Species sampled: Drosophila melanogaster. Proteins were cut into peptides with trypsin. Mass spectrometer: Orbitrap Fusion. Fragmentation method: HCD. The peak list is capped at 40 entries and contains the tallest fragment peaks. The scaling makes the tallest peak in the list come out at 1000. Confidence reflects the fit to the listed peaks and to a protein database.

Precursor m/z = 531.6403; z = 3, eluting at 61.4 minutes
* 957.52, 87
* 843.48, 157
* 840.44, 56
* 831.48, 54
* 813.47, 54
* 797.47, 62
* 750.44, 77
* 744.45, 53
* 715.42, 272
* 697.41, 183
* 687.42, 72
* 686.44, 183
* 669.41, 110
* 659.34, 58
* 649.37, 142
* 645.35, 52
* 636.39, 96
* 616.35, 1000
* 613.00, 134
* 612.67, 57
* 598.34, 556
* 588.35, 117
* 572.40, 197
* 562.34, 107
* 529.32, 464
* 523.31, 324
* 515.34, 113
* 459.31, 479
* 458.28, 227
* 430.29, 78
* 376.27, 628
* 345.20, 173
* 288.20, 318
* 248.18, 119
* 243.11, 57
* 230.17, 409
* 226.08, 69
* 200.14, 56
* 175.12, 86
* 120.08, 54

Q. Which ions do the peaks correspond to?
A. 376.27 = y_1 | 523.31 = y_2 | 636.39 = y_3 | 750.44 = y_4 | 345.20 = b_1 | 458.28 = b_2 | 529.32 = b_3 | 616.35 = b_4 | 715.42 = b_5 | 843.48 = b_6 | 957.52 = b_7 | 459.31 = y_2-CH4SO | 572.40 = y_3-CH4SO | 686.44 = y_4-CH4SO | 598.34 = b_4-H2O | 697.41 = b_5-H2O | 430.29 = a_2 | 588.35 = a_4 | 687.42 = a_5 | 243.11 = int QN | 230.17 = whole tag

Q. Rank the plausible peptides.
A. (tmt)-DLASVQNLM(ox)K(tmt) (prob. 0.99)

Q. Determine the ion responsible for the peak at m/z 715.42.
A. That peak, m/z 715.42, is b_5: the first 5 residues (DLASV), charge 1+.